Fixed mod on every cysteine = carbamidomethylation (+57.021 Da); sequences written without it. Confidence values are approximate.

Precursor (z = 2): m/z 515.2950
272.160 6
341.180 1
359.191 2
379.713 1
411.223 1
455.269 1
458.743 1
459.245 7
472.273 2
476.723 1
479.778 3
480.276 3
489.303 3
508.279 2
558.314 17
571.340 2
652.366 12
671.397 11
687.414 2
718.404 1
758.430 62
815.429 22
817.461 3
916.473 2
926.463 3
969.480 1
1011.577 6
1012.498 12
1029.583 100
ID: AK[Lactyl]SIVFHR, 90%
Modifications: lactylation on K2 | Monoisotopic mass: 1028.5767 Da | Intensity explained: 75% | Backbone bonds with an ion: 6 of 7 | Neutral mass: 1028.575 Da | Order not fixed by the main ion series: H7-R8
Labelled peaks: 272.160 (b(2)), 341.180 (b(3)-H2O), 359.191 (b(3)), 379.713 (y(6)++), 459.245 (y(3)), 472.273 (b(4)), 479.778 (y(7)++), 480.276 (y(7)++ iso1), 558.314 (y(4)), 571.340 (b(5)), 671.397 (y(5)), 718.404 (b(6)), 758.430 (y(6)), 1029.583 (precursor)

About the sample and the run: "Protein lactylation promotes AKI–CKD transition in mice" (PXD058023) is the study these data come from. The sample analysed here came from Mus musculus. The protein sample was treated with trypsin for digestion. The mass spectrometer used for acquisition was timsTOF Pro. Charge deconvolution was applied to those fragments whose charge was readable.